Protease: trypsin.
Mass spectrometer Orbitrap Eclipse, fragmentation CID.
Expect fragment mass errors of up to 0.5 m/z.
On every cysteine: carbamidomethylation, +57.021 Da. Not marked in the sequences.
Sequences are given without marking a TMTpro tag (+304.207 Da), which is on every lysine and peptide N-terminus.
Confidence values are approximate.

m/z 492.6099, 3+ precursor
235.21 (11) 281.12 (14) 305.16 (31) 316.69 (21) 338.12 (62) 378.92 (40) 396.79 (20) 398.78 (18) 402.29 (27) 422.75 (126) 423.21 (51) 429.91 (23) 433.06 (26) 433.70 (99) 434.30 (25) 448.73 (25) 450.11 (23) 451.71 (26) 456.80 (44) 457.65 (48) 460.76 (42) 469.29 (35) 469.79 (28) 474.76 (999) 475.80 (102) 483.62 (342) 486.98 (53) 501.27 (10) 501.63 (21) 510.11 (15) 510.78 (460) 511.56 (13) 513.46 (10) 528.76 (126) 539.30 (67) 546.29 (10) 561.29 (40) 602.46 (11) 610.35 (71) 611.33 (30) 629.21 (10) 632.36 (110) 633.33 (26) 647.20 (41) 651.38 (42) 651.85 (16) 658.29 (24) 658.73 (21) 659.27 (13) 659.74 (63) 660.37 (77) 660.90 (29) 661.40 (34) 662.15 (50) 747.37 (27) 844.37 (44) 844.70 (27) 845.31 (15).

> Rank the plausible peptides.
QQAPHAHQVR
Reliability: 99%

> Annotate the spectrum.
402.29 is y3 | 539.30 is y4 | 610.35 is y5 | 747.37 is y6 | 844.37 is y7 | 422.75 is y7++ | 561.29 is b2 | 632.36 is b3 | 433.70 is b5++ | 469.29 is b6++ | 651.38 is b9++ | 528.76 is b7-H2O++ | 611.33 is y5 isotope | 633.33 is b3 isotope

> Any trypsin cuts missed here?
Zero.

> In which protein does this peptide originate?
Putative secreted protein (KY5_0970c, A0A291Q3A0), residues 144 to 153.

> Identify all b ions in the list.
b2, b3, b5, b6 and b9.